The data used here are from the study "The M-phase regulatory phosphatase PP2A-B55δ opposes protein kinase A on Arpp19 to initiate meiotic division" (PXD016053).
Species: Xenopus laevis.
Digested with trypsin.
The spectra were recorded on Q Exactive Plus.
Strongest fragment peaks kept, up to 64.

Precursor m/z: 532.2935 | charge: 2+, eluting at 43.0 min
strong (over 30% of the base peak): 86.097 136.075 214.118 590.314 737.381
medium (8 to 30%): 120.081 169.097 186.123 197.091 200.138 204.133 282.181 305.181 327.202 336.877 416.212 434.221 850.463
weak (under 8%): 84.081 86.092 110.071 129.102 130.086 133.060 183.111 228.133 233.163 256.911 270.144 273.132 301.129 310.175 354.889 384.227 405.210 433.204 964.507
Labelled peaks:
- 204.133: y2
- 305.181: y3
- 434.221: y4
- 590.314: y6
- 737.381: y7
- 850.463: y8
- 964.507: y9
- 214.118: b2
- 327.202: b3
- 129.102: y1-H2O
- 130.086: y1-NH3
- 416.212: y4-H2O
- 197.091: b2-NH3
- 310.175: b3-NH3
- 186.123: a2
- 200.138: int. NI-CO
- 228.133: int. NI
- 433.204: int. FGVE
- 84.081: imm. K-NH3
- 86.097: imm. L/I
- 120.081: imm. F
Possible peptides: {"VNIFGVETGK": 0.99}
Modifications: none | Theoretical neutral mass: 1062.5710 Da | Precursor error: +1.4 ppm | Residues whose order the peaks leave open: G5-V6, G9-K10